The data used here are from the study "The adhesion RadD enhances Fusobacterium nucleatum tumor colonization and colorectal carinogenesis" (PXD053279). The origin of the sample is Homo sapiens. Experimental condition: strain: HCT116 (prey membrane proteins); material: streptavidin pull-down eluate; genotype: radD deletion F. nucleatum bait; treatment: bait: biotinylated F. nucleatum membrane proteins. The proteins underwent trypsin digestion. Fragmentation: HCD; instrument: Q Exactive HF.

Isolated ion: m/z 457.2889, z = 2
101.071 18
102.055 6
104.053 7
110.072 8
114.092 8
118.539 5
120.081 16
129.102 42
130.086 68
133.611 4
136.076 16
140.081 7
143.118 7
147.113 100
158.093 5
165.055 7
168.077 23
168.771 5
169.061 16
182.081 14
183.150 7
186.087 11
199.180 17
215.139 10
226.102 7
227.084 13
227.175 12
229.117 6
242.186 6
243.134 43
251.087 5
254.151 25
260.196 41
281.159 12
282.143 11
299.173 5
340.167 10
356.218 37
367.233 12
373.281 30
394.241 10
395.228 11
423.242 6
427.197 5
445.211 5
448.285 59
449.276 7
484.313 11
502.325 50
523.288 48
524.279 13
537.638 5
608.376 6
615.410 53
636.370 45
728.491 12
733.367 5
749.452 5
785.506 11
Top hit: QGIIEILK
Estimated probability: 50%
Competing matches: QGLIEILK [50%]
Measured neutral mass: 912.563 Da
Fragment ions, taking the likeliest candidate: 101.071 (a_1), 102.055 (E immonium), 129.102 (y_1-H2O), 130.086 (y_1-NH3), 147.113 (y_1), 158.093 (a_2), 168.077 (b_2-H2O), 169.061 (b_2-NH3), 186.087 (b_2), 199.180 (int II-CO), 215.139 (int IE-CO), 227.175 (int II), 242.186 (y_2-H2O), 243.134 (int IE), 260.196 (y_2), 281.159 (b_3-H2O), 282.143 (b_3-NH3), 299.173 (b_3), 356.218 (int IIE), 373.281 (y_3), 394.241 (b_4-H2O), 395.228 (b_4-NH3), 448.285 (prec-H2O(2+)), 484.313 (y_4-H2O), 502.325 (y_4), 523.288 (b_5-H2O), 524.279 (b_5-NH3), 615.410 (y_5), 636.370 (b_6-H2O), 728.491 (y_6), 749.452 (b_7-H2O), 785.506 (y_7)